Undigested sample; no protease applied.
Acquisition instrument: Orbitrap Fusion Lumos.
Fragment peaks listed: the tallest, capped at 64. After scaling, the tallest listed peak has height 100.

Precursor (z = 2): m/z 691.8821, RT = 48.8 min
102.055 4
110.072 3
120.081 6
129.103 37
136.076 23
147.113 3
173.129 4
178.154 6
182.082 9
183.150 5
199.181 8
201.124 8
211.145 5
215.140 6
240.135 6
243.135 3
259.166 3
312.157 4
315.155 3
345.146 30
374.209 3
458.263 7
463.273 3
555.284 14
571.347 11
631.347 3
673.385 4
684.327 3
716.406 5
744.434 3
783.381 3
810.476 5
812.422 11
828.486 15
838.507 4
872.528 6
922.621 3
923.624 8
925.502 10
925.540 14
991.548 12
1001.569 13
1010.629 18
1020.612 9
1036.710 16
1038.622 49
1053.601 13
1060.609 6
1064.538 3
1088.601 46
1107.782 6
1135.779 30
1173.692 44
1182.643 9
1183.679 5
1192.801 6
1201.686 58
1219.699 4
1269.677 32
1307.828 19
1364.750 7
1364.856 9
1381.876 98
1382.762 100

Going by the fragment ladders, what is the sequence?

The precursor's neutral mass is 1381.750 Da, given m/z 691.8821 and charge 2+.

We read the y series from the C-terminus, starting from water plus a proton (19.018):
y1 182.082: +163.064 = Y
y2 345.146: +163.064 = Y
y4 555.284: +210.138 = a gap that fits L/I + P (order open)
y5 684.327: +129.043 = E
y6 812.422: +128.095 = K
y7 925.502: +113.080 = L/I
y8 1053.601: +128.099 = K
y9 1182.643: +129.042 = E
y10 1269.677: +87.034 = S
Delta (MH+ - last y): 113.08 = L/I

Reading the b ions from the N-terminus, with a proton (1.007) as the start:
b2 201.124: +200.117 = a gap that fits L/I + S, or T + V (order open)
b4 458.263: +257.139 = a gap that fits E + K, or R + T (order open)
b5 571.347: +113.084 = L/I
b7 828.486: +257.139 = a gap that fits E + K, or R + T (order open)
b8 925.540: +97.054 = P
b9 1038.622: +113.082 = L/I
b10 1201.686: +163.064 = Y
The whole peptide (MH+ - H2O) lies 163.06 above the last b ion, matching Y

Answer: the peptide is ISEKIKEPLYY, with calculated mass 1381.749 Da. The steps do not tell L from I, so the letters chosen there are not shown by the ladders.

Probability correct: 0.99
Annotated peaks: {"imm. E": 102.055, "imm. Y": 136.076, "a2": 173.129, "y1": 182.082, "b2": 201.124, "b3-H2O": 312.157, "y2": 345.146, "int PLY": 374.209, "b4": 458.263, "b8^2": 463.273, "y4": 555.284, "b5": 571.347, "y5": 684.327, "b7-H2O": 810.476, "y6": 812.422, "b7": 828.486, "y7": 925.502, "b8": 925.540, "a9": 1010.629, "b9-H2O": 1020.612, "b9": 1038.622, "y8": 1053.601, "a10": 1173.692, "y9": 1182.643, "b10-H2O": 1183.679, "b10": 1201.686, "y10": 1269.677, "precursor": 1382.762}